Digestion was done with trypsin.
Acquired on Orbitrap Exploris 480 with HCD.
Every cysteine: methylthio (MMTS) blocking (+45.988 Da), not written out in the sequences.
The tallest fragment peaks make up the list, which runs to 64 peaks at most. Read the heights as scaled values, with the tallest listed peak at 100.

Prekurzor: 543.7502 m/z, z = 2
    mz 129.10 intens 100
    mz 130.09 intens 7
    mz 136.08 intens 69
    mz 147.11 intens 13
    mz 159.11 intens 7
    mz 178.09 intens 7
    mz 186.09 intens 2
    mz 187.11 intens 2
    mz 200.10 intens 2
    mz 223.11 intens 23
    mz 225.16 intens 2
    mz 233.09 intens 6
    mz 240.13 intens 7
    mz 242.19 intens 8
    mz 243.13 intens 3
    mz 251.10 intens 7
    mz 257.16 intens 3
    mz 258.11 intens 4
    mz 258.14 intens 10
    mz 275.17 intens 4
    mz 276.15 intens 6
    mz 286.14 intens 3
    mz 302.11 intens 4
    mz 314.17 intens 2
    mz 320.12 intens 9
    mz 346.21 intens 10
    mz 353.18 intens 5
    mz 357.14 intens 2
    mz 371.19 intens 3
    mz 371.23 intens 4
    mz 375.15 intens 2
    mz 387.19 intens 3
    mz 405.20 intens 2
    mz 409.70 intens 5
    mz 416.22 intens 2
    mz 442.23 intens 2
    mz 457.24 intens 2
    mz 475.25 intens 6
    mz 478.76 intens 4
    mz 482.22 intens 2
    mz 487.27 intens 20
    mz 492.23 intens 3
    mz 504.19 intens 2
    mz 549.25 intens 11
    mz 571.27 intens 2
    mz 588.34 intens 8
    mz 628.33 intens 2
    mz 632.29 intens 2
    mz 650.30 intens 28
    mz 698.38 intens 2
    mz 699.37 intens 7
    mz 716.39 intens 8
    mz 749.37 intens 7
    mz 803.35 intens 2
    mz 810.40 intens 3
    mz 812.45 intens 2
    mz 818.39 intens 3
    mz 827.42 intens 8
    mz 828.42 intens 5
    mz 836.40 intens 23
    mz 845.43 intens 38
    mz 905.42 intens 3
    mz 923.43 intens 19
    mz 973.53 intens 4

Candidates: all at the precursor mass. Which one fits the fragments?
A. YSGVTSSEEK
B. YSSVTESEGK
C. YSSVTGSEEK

Which one? C, YSSVTGSEEK. Matched b and y ion counts: 7 for A, 7 for B and 10 for C.

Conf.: high, 99%
Labelled peaks: 147.11 [y1] | 276.15 [y2] | 405.20 [y3] | 492.23 [y4] | 549.25 [y5] | 650.30 [y6] | 749.37 [y7] | 836.40 [y8] | 923.43 [y9] | 251.10 [b2] | 129.10 [y1-H2O] | 130.09 [y1-NH3] | 258.14 [y2-H2O] | 387.19 [y3-H2O] | 632.29 [y6-H2O] | 818.39 [y8-H2O] | 409.70 [y8-H2O^2] | 905.42 [y9-H2O] | 233.09 [b2-H2O] | 320.12 [b3-H2O] | 223.11 [a2] | 159.11 [internal-SV-CO] | 187.11 [internal-SV] | 375.15 [internal-TGSE] | 136.08 [immonium Y]
Probable co-eluting peptide: LKEQLEAQK/2 at m/z 543.81, with 242.19 [b2] | 275.17 [y2] | 346.21 [y3] | 371.23 [b3] | 475.25 [y4] | 588.34 [y5] | 716.39 [y6] | 812.45 [b7] | 845.43 [y7] | 973.53 [y8]